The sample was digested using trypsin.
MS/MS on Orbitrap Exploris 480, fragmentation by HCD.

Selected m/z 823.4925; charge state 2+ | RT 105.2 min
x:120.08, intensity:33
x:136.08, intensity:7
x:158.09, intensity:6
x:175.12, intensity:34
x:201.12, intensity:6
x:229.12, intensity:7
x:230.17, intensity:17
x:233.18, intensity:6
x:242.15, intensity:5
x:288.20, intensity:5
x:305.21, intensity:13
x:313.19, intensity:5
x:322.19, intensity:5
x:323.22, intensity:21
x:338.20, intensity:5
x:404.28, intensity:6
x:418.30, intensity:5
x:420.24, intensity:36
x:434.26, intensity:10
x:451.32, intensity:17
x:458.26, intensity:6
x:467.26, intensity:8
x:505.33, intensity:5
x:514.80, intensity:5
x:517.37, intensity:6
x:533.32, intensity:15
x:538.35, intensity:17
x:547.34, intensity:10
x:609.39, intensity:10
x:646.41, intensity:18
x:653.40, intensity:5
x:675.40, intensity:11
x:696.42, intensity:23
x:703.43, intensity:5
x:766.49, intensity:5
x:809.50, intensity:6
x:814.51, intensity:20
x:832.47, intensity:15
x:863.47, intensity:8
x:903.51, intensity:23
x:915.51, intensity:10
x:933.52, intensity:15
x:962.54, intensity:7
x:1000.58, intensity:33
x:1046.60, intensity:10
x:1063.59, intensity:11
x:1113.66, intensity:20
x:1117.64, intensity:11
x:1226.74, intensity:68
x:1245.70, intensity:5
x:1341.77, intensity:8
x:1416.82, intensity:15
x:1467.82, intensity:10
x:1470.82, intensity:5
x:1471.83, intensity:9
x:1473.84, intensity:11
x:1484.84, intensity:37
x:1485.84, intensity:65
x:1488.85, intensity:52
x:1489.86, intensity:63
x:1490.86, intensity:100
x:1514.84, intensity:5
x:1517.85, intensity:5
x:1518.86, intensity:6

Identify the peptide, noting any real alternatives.
(tmtpro)-DLLGETLAQLIR (firm, 99%)

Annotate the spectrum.
158.09	y1-NH3+
175.12	y1+
288.20	y2+
305.21	cleaved tag
313.19	LAQ internal
420.24	b1+
505.33	a2+
533.32	b2+
646.41	b3+
703.43	b4+
814.51	y7+
832.47	b5+
915.51	b6-H2O+
933.52	b6+
1000.58	y9+
1046.60	b7+
1113.66	y10+
1117.64	b8+
1226.74	y11+
1245.70	b9+